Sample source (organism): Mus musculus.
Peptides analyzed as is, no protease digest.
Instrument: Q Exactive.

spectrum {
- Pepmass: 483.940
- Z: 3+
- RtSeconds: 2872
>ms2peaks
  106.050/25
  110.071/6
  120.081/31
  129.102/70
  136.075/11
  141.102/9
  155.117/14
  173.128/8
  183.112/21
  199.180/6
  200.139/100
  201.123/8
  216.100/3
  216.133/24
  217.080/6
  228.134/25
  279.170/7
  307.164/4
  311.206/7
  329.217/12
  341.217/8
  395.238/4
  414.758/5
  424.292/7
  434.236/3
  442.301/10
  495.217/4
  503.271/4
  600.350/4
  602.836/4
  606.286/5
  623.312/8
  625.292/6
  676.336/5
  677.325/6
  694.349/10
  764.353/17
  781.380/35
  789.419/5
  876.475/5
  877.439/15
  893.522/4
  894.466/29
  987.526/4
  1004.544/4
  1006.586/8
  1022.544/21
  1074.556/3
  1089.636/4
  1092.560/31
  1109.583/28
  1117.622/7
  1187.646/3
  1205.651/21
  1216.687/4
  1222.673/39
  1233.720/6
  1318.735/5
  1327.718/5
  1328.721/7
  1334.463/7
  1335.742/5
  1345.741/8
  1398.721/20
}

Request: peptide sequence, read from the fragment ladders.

The precursor ion at m/z 483.940 carries charge 3+, so its neutral mass is 1448.798 Da.

y series, reading in from the C-terminus, initial value water plus a proton (19.018):
y1 106.050: +87.032 = S
y? 495.217: +389.167 = a stretch that the mass alone does not identify
y? 623.312: +128.095 = K
y? 694.349: +71.037 = A
y? 781.380: +87.031 = S
y? 894.466: +113.086 = L/I
y? 1109.583: +215.117 = maybe K + S; order not shown
y? 1222.673: +113.090 = L/I
y? 1335.742: +113.069 = L/I
From the final y ion to the whole peptide (MH+): 114.06 = N

The b series goes from the N-terminus, and its starting value is a proton (1.007):
b2 228.134: +227.127 = maybe A + R, or L/I + N, or Q + V; order not shown
b3 341.217: +113.083 = L/I
b? 1216.687: +875.470 = a stretch that the mass alone does not identify
(MH+ - H2O) less the final b ion: 215.11 = maybe K + S, or N + T, or Q + S; order not shown

Joining the ladders at b 1216.687 and y 495.217: 261.09 = maybe C(+57.02) + T, or M(+15.99) + N; order not shown
Joining the ladders at b 1216.687 and y 106.050: 128.08 = Q

Putting the steps together: NLL[gap 215.117]LSAK[gap 261.09]QS. This is not a full sequence. Mass does not tell L from I, so L stands for either.

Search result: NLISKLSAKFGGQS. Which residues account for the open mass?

- SK: calculated 215.127, observed 215.117
- FGG: calculated 261.111, observed 261.09
The peptide's calculated mass is 1448.799 Da.

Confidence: 0.99
Explained peaks: 200.139 a2 | 1222.673 y12 | 781.380 y8 | 120.081 F immonium | 1092.560 y11-NH3 | 894.466 y9 | 1109.583 y11 | 228.134 b2 | 106.050 y1 | 216.133 internal SK | 1205.651 y12-NH3 | 183.112 internal IS-H2O | 764.353 y8-NH3 | 877.439 y9-NH3 | 329.217 internal ISK | 694.349 y7 | 442.301 internal LISK | 623.312 y6 | 341.217 b3 | 201.123 internal IS | 173.128 internal IS-CO | 311.206 internal ISK-H2O | 1328.721 b13-NH3 M+1 | 677.325 y7-NH3 | 217.080 y2-NH3 | 606.286 y6-NH3 | 1327.718 b13-NH3 | 1335.742 y13 | 1318.735 y13-NH3 | 676.336 y7-H2O | 503.271 y10-NH3 2+ | 1216.687 b12 | 1004.544 y10-H2O | 495.217 y5 | 602.836 y12-H2O 2+ | 434.236 internal SAKF | 216.100 y2-H2O